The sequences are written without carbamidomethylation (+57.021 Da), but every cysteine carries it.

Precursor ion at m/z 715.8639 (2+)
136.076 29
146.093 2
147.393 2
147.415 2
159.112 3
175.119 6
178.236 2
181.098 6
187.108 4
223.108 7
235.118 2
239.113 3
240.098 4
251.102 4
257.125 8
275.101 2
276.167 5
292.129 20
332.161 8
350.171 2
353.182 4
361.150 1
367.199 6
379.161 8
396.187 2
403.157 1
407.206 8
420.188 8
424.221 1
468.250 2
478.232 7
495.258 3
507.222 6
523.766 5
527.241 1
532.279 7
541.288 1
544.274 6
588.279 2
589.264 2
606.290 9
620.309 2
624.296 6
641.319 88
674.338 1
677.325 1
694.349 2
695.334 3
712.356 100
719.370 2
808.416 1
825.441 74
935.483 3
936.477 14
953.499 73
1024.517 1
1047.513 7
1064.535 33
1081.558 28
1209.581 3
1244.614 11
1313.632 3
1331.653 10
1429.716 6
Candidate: VSYQQIAPHMTR (0.99)
Modifications: none
Precursor mass error: -0.3 ppm
Matched intensity: 90%
Neutral mass: 1429.713 Da
Fragment annotation: y6 712.356; y5 641.319; y7 825.441; y8 953.499; y9-17 1064.535; immonium Y 136.076; y9 1081.558; internal YQ 292.129; y8-17 936.477; y10 1244.614; y11 1331.653; b5 606.290; internal QQ 257.125; b3-18 332.161; internal YQQ 420.188; internal SYQ 379.161; y3 407.206; y9-18^2+ 532.279; b4 478.232; internal SY-28 223.108; internal SYQQ 507.222; y5-17 624.296; y1 175.119; y2 276.167; b2 187.108; internal SY 251.102; y8-18 935.483; y6-17 695.334; a2 159.112; y11-18 1313.632; y8-18^2+ 468.250; b3 350.171; b6 719.370; b5-17 589.264; internal PH 235.118; y6-18 694.349; b5-18 588.279; internal SYQ-18 361.150; y9^2+ 541.288; b9 1024.517; y7-17 808.416; y4-17 527.241

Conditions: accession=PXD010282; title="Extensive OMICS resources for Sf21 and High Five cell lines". Species listed for the study: Spodoptera frugiperda and Trichoplusia ni. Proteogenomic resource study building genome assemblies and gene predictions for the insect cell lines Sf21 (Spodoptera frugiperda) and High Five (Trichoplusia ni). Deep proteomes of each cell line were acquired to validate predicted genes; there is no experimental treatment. Experimental condition: strain: High Five; material: cells; extract: tryptic peptides, high pH reversed-phase prefractionated; method: MaxQuant Andromeda peak list, HCD FTMS. Protein cleavage by trypsin. Processing: isotope clusters collapsed and converted to charge 1; other peaks left as measured.